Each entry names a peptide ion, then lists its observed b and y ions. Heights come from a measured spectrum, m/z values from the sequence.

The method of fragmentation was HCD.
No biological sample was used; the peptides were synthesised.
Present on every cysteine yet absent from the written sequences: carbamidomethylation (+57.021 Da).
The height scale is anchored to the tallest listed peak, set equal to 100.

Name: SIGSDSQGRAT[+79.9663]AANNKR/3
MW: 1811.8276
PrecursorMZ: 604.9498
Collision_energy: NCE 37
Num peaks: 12
175.119 86 y1
201.123 63 b2
258.145 22 b3
417.257 10 y3
531.300 13 y4
569.777 8 y10++
602.337 21 y5
673.374 62 y6
677.323 44 y12++
734.836 19 y13++
778.352 12 y14++
806.863 100 y15++

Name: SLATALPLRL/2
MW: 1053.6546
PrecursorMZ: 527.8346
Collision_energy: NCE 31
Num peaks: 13
132.102 6 y1
201.123 73 b2
272.160 26 b3
288.203 3 y2
306.216 2 y5++
373.208 9 b4
401.287 3 y3
444.245 7 b5
498.340 100 y4
611.424 55 y5
682.461 58 y6
783.509 65 y7
854.546 90 y8

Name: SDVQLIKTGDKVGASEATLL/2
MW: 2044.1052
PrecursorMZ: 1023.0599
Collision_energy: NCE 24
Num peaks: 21
302.135 11 b3
430.193 20 b4
543.277 69 b5
656.361 37 b6
808.467 6 y16++
814.928 29 b16++
850.447 46 b17++
872.496 11 y17++
885.504 20 b8
900.971 57 b18++
922.030 49 y18++
942.525 9 b9
957.513 100 b19++
988.567 11 y10
1057.552 17 b10
1160.616 14 y12
1261.663 31 y13
1284.716 23 b12
1389.758 26 y14
1412.774 14 b14
1502.842 14 y15

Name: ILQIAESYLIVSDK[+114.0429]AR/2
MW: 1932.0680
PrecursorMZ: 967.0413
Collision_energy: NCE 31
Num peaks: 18
175.119 14 y1
227.175 18 b2
355.234 100 b3
468.318 14 b4
488.294 20 y3
539.355 11 b5
603.321 8 y4
668.398 6 b6
690.353 49 y5
789.421 88 y6
902.505 61 y7
918.493 16 b8
1015.589 73 y8
1178.653 45 y9
1265.685 55 y10
1394.727 48 y11
1465.765 63 y12
1578.849 24 y13

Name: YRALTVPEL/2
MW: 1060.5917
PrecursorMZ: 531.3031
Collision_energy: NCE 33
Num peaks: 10
132.102 13 y1
261.145 5 y2
320.172 2 b2
358.197 61 y3
391.209 1 b3
457.266 1 y4
504.293 3 b4
605.341 31 b5
704.409 100 b6
930.504 22 b8

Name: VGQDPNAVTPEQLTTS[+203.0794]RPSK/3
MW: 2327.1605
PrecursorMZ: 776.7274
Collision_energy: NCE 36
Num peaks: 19
147.113 4 y1
157.097 28 b2
285.156 67 b3
331.198 34 y3
400.183 100 b4
487.299 23 y4
497.235 65 b5
611.278 14 b6
682.315 69 b7
777.410 50 y5
781.384 34 b8
878.458 7 y6
882.432 24 b9
979.484 27 b10
1092.589 13 y8
1220.648 6 y9
1349.691 8 y10
1446.743 40 y11
1547.791 13 y12

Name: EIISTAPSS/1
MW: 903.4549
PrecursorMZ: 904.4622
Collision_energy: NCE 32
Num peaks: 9
193.082 5 y2
243.134 43 b2
290.135 100 y3
356.218 25 b3
361.172 23 y4
443.250 8 b4
544.298 3 b5
549.251 4 y6
615.335 4 b6

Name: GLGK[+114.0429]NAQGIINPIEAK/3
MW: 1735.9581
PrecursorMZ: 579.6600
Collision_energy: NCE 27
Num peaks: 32
147.113 2 y1
171.113 15 b2
218.150 8 y2
228.134 13 b3
279.168 6 y5++
328.180 3 b6++
336.190 5 y6++
347.193 6 y3
392.209 2 b7++
392.732 5 y7++
420.720 7 b8++
470.272 6 b4
477.262 8 b9++
533.804 2 b10++
541.814 2 y10++
557.329 65 y5
584.315 4 b5
634.354 2 y12++
655.352 8 b6
671.372 71 y6
755.423 7 y13++
783.411 17 b7
783.934 28 y14++
784.456 100 y7
840.432 32 b8
897.540 7 y8
953.516 28 b9
954.562 52 y9
1066.600 5 b10
1082.620 3 y10
1153.658 3 y11
1267.700 3 y12

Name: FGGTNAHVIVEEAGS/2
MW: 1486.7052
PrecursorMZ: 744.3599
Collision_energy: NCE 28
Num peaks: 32
106.050 21 y1
163.071 50 y2
205.097 14 b2
234.108 30 y3
262.119 5 b3
363.151 19 y4
392.690 7 b8++
449.233 18 b9++
477.209 3 b5
492.194 17 y5
498.767 28 b10++
548.246 7 b6
563.288 63 b11++
591.262 11 y6
613.804 26 y12++
627.809 87 b12++
642.315 3 y13++
663.328 22 b13++
685.305 27 b7
691.839 12 b14++
704.346 3 y7
784.374 72 b8
897.458 97 b9
940.473 2 y9
996.526 100 b10
1125.569 68 b11
1226.601 5 y12
1254.611 54 b12
1283.623 3 y13
1325.648 21 b13
1340.644 3 y14
1382.670 2 b14

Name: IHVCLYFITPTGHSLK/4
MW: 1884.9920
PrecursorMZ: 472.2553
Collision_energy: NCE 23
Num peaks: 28
147.113 2 y1
251.150 5 b2
280.824 1 y8+++
312.170 6 b5++
318.519 4 y9+++
321.682 2 y6++
347.229 2 y3
350.219 4 b3
367.541 19 y10+++
370.208 78 y7++
393.702 11 b6++
420.732 82 y8++
421.896 8 y11+++
467.236 5 b7++
477.274 35 y9++
510.249 32 b4
541.309 5 y5
550.809 84 y10++
574.302 3 b9++
623.333 100 b5
632.340 13 y11++
642.357 6 y6
739.410 65 y7
770.392 2 b13++
786.397 47 b6
840.457 34 y8
933.465 17 b7
953.541 4 y9

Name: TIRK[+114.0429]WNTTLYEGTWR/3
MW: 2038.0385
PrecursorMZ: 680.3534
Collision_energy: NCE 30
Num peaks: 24
175.119 7 y1
215.139 10 b2
361.198 2 y2
371.240 4 b3
406.190 4 y6++
457.254 10 b6++
462.246 5 y3
507.778 6 b7++
519.267 41 y4
558.301 11 b8++
613.378 3 b4
614.844 4 b9++
648.310 48 y5
799.457 9 b5
811.373 100 y6
912.961 9 y13++
913.500 20 b6
924.457 52 y7
1014.548 6 b7
1025.505 27 y8
1115.596 6 b8
1126.553 9 y9
1228.680 3 b9
1240.596 5 y10